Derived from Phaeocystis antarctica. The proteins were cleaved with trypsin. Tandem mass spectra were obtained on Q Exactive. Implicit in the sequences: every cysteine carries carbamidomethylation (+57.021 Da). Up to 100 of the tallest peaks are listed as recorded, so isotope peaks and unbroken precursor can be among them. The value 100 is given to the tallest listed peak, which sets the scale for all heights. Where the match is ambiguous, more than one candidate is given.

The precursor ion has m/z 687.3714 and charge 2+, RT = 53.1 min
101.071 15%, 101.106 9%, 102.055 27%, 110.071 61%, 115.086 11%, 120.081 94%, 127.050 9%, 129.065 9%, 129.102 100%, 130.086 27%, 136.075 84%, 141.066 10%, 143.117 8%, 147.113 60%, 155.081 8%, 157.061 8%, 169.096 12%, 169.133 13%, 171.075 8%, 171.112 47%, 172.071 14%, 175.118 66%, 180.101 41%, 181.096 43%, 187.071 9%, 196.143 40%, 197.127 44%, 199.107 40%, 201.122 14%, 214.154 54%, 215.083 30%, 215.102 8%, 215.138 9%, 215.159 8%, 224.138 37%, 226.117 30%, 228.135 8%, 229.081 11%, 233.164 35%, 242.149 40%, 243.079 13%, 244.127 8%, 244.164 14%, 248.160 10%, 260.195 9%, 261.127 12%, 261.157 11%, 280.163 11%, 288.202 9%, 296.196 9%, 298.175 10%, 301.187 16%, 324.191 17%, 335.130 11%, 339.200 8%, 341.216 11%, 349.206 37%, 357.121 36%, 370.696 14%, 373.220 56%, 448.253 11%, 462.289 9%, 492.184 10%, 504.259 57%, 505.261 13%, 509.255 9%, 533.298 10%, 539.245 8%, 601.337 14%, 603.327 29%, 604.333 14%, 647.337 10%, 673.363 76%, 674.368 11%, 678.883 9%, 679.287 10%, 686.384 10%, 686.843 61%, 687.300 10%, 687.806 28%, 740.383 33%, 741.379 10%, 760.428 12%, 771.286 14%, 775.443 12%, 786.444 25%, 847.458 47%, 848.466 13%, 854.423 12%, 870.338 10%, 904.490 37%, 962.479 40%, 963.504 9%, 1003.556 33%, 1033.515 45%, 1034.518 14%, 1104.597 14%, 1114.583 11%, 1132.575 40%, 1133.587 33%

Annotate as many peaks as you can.
y1 +R: 175.118
y5: 533.298
y6 +N: 647.337
y7 +L: 760.428
y8 +S: 847.458
y9 +D: 962.479
y10 +A: 1033.515
y11 +V: 1132.575
b2 +QL: 242.149
b3 +V: 341.216
y11-18: 1114.583
b2-18: 224.138
b3-17: 324.191
a1: 101.071
a2: 214.154
y8 iso1: 848.466
y10 iso1: 1034.518
y11 iso1: 1133.587

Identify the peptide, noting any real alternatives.
QLVADSLNSSLAR
Match probability: 99%

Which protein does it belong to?
Uncharacterized protein (PANT1444_LOCUS3508, A0A7S0H9H3), residues 187 to 199.

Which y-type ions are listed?
y1, y5, y6, y7, y8, y9, y10 and y11.